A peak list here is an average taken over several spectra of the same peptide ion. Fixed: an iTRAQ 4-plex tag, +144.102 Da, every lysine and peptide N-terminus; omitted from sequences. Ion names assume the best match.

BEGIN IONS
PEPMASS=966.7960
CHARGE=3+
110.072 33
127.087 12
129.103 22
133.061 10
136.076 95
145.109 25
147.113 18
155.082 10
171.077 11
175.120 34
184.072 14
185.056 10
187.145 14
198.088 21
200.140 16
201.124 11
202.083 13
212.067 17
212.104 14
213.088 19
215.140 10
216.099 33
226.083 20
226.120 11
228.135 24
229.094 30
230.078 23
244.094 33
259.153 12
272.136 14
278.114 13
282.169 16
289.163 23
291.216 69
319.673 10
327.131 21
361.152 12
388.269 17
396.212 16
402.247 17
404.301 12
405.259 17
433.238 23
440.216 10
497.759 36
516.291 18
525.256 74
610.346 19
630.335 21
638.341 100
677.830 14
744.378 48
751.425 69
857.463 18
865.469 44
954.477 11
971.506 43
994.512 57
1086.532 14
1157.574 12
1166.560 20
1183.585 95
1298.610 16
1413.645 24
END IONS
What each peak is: 638.341 (b4), 136.076 (imm Y), 1183.585 (y10), 525.256 (b3), 751.425 (b5), 994.512 (b7), 744.378 (y6), 865.469 (b6), 971.506 (y8), 497.759 (b7²⁺), 175.120 (y1), 216.099 (internal NT), 110.072 (imm H), 244.094 (internal NE), 229.094 (internal NN), 145.109 (cleaved tag), 1413.645 (y12), 228.135 (internal LN), 433.238 (b6²⁺), 289.163 (y2), 230.078 (internal DN), 630.335 (y5), 327.131 (internal PDN), 198.088 (internal NT-H2O), 1166.560 (y10-NH3), 226.083 (internal NE-H2O), 213.088 (internal DP), 610.346 (a4), 516.291 (y4), 857.463 (y7), 402.247 (y3), 200.140 (internal LN-CO), 396.212 (b2), 1298.610 (y11), 282.169 (b1), 187.145 (internal TI-CO), 272.136 (y2-NH3), 677.830 (b10-H2O²⁺), 1086.532 (y9), 202.083 (internal DN-CO), 278.114 (internal YN), 1157.574 (b8), 954.477 (y8-NH3), 215.140 (internal TI), 319.673 (b4²⁺), 440.216 (internal PDNL)
Assignment: HNELLNEYNTIDDPDNLNNNINR 0.99
Mods: only the fixed ones
Elemental formula: C118[13C]3H188N37[15N]O45
Share of listed intensity explained: 82%
Cleavages seen: 20 of 22
Residues the ladder does not order: N9-I11

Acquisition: The biological material was derived from Plasmodium falciparum. The fragments were produced by HCD.